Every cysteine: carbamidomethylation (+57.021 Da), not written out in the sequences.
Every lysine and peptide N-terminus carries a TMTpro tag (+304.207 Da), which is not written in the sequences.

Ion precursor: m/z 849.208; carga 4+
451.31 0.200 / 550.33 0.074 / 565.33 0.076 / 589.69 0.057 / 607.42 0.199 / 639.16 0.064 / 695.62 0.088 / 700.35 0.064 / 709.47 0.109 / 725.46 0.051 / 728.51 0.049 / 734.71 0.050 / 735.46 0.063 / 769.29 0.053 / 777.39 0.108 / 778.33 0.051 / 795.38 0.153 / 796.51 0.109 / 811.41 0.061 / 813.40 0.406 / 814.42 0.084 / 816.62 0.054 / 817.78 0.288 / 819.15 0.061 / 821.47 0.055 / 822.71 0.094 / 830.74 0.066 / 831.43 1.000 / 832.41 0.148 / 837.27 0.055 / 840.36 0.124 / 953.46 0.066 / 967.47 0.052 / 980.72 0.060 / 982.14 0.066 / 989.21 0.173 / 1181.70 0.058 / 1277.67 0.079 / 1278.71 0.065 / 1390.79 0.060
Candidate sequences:
  GDGPYSLIAVINSAQDAPSEAPTEVGVK: possible
Assignments:
| m/z | ion |
|---|---|
| 451.31 | y1 |
| 550.33 | y2 |
| 607.42 | y3 |
| 709.47 | y11^2+ |
| 1277.67 | b10 |
| 1390.79 | b11 |
| 953.46 | b16^2+ |
| 989.21 | b17^2+ |
| 777.39 | b5-17 |
| 778.33 | b5-17 M+1 |
| 1278.71 | b10 M+1 |

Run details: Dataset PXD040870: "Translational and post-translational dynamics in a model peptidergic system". Sample from Rattus norvegicus. Conditions of this sample: strain: Sprague Dawley; material: supraoptic nucleus (neuronal cell bodies); group: treatments mixed within TMT plex: control and 48 h water deprivation; fraction: 12. The proteins underwent trypsin digestion. Precursors were fragmented using CID; instrument: Orbitrap Fusion Lumos. Fragments were measured at unit resolution, so match them within 0.5 m/z.